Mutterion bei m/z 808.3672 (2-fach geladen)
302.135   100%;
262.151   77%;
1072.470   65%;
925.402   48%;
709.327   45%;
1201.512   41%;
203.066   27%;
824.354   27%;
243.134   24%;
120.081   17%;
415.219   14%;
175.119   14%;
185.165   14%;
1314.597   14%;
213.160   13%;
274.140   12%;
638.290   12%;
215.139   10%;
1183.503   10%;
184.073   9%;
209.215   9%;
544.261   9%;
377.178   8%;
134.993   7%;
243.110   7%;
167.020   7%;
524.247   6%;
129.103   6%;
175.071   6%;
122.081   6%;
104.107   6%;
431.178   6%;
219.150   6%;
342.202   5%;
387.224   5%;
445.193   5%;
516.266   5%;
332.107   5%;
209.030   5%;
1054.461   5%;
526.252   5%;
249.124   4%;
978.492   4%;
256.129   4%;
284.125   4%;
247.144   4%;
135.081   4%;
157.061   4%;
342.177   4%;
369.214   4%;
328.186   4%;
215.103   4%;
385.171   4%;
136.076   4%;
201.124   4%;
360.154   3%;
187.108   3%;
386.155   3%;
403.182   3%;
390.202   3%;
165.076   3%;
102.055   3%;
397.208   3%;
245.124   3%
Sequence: SDVLEFTDANFDSR - near certain
Molecular formula: C69H102N18O27
Calculated monoisotopic mass: 1614.7162 Da
Bond coverage: 12 of 13
Order taken from the database: S1-D2
Ion assignments: 302.135 b3+, 262.151 y2+, 1072.470 y9+, 925.402 y8+, 709.327 y6+, 1201.512 y10+, 203.066 b2+, 824.354 y7+, 243.134 internal LE, 120.081 imm F, 415.219 b4+, 175.119 y1+, 185.165 internal VL-CO, 1314.597 y11+, 213.160 internal VL, 274.140 a3+, 638.290 y5+, 215.139 internal LE-CO, 1183.503 y10-H2O+, 544.261 b5+, 377.178 y3+, 524.247 y4+, 175.071 a2+, 342.202 internal VLE, 387.224 a4+, 516.266 a5+, 1054.461 y9-H2O+, 526.252 b5-H2O+, 249.124 internal FT, 284.125 b3-H2O+, 328.186 internal DVL, 215.103 internal DV, 360.154 y3-NH3+, 187.108 internal DV-CO, 390.202 internal LEF, 102.055 imm E, 397.208 b4-H2O+, 245.124 y2-NH3+

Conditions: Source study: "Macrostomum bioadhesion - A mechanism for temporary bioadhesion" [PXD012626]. The sample originates from Macrostomum lignano. The sample: strain: DV1. The protease used was trypsin. Fragment spectra were generated by HCD and measured on Q Exactive.